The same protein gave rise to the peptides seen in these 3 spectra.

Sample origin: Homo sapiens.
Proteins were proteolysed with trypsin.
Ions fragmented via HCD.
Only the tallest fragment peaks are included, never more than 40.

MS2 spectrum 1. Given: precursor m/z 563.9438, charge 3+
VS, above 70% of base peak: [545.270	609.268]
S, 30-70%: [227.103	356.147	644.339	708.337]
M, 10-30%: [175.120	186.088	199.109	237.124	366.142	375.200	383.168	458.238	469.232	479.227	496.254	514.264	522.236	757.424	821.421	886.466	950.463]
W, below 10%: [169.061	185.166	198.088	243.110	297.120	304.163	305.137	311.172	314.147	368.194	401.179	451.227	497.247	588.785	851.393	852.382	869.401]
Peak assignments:
169.06 → b2-NH3
175.12 → y1
186.09 → b2
199.11 → PE-CO internal
227.10 → PE internal
243.11 → NQ internal
297.12 → b3-NH3
304.16 → y2
305.14 → y5++
314.15 → b3
356.15 → PEE internal
375.20 → y3
383.17 → b4-H2O
401.18 → b4
458.24 → y4-CH4SO
469.23 → IPEE internal
496.25 → b5-H2O
514.26 → b5
522.24 → y4
545.27 → y5-CH4SO
588.79 → y10++
609.27 → y5
644.34 → y6-CH4SO
708.34 → y6
757.42 → y7-CH4SO
821.42 → y7
851.39 → b8-H2O
852.38 → b8-NH3
869.40 → b8
886.47 → y8-CH4SO
950.46 → y8
First choice: ANQSIPEELVSM(+15.99)AER, probability 99%

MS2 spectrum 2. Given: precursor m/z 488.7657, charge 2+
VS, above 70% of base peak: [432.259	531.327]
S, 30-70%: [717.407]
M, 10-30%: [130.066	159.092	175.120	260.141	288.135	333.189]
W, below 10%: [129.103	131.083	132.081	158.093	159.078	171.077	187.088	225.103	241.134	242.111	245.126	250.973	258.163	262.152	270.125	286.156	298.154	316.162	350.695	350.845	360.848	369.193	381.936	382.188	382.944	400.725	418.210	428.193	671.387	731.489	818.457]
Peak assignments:
131.08 → a2
158.09 → y1-NH3
159.08 → b2
159.09 → W immonium
175.12 → y1
245.13 → y2-NH3
258.16 → WV-CO internal
260.14 → TW-CO internal
262.15 → y2
270.13 → TW-H2O internal
286.16 → WV internal
288.14 → TW internal
316.16 → y3-NH3
333.19 → y3
350.70 → y6-NH3++
400.73 → y7-H2O++
428.19 → b4-H2O
432.26 → y4
531.33 → y5
717.41 → y6
818.46 → y7
First choice: ASTWVVASR, probability 99%

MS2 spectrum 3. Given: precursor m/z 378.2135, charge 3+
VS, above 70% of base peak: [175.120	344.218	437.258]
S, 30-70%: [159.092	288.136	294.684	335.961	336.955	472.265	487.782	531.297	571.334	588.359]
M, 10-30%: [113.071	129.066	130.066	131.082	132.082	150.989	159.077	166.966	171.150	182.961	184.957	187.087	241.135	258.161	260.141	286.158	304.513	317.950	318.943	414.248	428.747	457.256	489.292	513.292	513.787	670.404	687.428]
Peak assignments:
131.08 → a2
159.08 → b2
159.09 → W immonium
175.12 → y1
258.16 → WV-CO internal
260.14 → TW-CO internal
286.16 → WV internal
288.14 → TW internal
294.68 → y5++
344.22 → y6++
414.25 → VASR internal
428.75 → y7-NH3++
437.26 → y7++
472.27 → y4-NH3
487.78 → y8++
489.29 → y4
531.30 → y9++
571.33 → y5-NH3
588.36 → y5
670.40 → y6-NH3
687.43 → y6
First choice: ASTWVVASRR, probability 99%

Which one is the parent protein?
Probable ATP-dependent RNA helicase DDX43 (DDX43, Q9NXZ2).

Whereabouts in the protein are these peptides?
ASTWVVASR (10-18), ASTWVVASRR (10-19), ANQSIPEELVSMAER (609-623).

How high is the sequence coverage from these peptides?
Out of 648 residues, 25; that is 4%.